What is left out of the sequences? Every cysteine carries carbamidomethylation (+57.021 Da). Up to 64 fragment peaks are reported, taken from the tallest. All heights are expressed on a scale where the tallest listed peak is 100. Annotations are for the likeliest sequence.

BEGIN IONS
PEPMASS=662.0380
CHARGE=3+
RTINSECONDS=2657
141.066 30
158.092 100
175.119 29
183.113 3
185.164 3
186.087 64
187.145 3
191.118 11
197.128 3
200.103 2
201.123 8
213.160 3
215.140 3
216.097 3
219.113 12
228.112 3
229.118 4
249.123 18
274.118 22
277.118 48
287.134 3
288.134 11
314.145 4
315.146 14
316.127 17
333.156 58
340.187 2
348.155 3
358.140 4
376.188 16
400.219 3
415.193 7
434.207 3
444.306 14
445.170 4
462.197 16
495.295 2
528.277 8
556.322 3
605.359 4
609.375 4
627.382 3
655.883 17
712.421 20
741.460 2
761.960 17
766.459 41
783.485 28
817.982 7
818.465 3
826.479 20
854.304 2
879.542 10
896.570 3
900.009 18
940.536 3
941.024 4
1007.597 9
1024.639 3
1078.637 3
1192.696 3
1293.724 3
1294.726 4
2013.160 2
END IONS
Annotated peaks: 175.119 [y1+] | 444.306 [y3+] | 783.485 [y6+] | 896.570 [y7+] | 1024.639 [y8+] | 605.359 [y10++] | 655.883 [y11++] | 712.421 [y12++] | 761.960 [y13++] | 826.479 [y14++] | 900.009 [y15++] | 186.087 [b2+] | 333.156 [b3+] | 462.197 [b4+] | 556.322 [y4-NH3+] | 766.459 [y6-NH3+] | 879.542 [y7-NH3+] | 1007.597 [y8-NH3+] | 1078.637 [y9-NH3+] | 1192.696 [y10-NH3+] | 1293.724 [y11-NH3+] | 315.146 [b3-H2O+] | 316.127 [b3-NH3+] | 445.170 [b4-NH3+] | 158.092 [a2+] | 434.207 [a4+] | 185.164 [int VL-CO] | 187.145 [int LT-CO] | 191.118 [int AF-CO] | 197.128 [int LT-H2O] | 200.103 [int AQ] | 201.123 [int EV-CO] | 213.160 [int VL] | 215.140 [int LT] | 216.097 [int TN] | 219.113 [int AF] | 229.118 [int EV] | 249.123 [int FE-CO] | 277.118 [int FE] | 287.134 [int TNA] | 314.145 [int NAQ] | 340.187 [int PLE] | 348.155 [int AFE] | 376.188 [int FEV] | 400.219 [int LTNA] | 415.193 [int TNAQ] | 609.375 [int PLELR] | 1294.726 [y11-NH3+ iso1]
Suggested sequence: NAFEVLTNAQIPLELRR
ID confidence: 0.99
Mods: none
Formula: C88H146N26O26
Error: +1.0 ppm
Intensity explained: 86%
Cleavages seen: 11 of 16
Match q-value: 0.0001
Measured neutral mass: 1983.092 Da
Residues whose order the peaks leave open: N1-A2, N8-A9, P12-E14, L15-R16

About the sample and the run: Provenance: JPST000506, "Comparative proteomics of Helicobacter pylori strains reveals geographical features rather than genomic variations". Conditions of this sample: organism: Helicobacter pylori. Digest: trypsin.